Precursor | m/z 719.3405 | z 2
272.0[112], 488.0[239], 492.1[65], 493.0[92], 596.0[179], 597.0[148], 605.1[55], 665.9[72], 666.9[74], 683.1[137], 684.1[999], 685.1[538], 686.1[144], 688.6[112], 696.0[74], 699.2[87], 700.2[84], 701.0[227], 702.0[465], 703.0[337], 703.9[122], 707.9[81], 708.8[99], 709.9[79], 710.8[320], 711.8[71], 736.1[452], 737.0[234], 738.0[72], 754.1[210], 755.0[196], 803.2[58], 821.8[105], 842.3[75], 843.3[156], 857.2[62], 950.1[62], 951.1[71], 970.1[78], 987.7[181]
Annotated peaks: 272.0 -> y(2) +PR, 488.0 -> y(4) +SE, 684.1 -> y(6) +PV, 842.3 -> y(8) +SA, 970.1 -> y(9) +Q, 596.0 -> b(5), 683.1 -> b(6) +S, 754.1 -> b(7) +A, 950.1 -> b(9) +PV, 736.1 -> b(7)-18, 685.1 -> y(6) iso1, 737.0 -> b(7)-18 iso1
Peptide: [-17.0265]-QNNQQSAPVSEPR, probability 99%
Chemical formula: C58H92N20O23
Precursor mass error: +1.4 ppm
Cleavages seen: 6 of 12
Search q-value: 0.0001
Stretches of unproven order: Q1-Q4, P8-V9, S10-E11, P12-R13

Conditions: Protease for the digest: trypsin. The data were collected using CID fragmentation. Expect fragment mass errors of up to 0.5 m/z.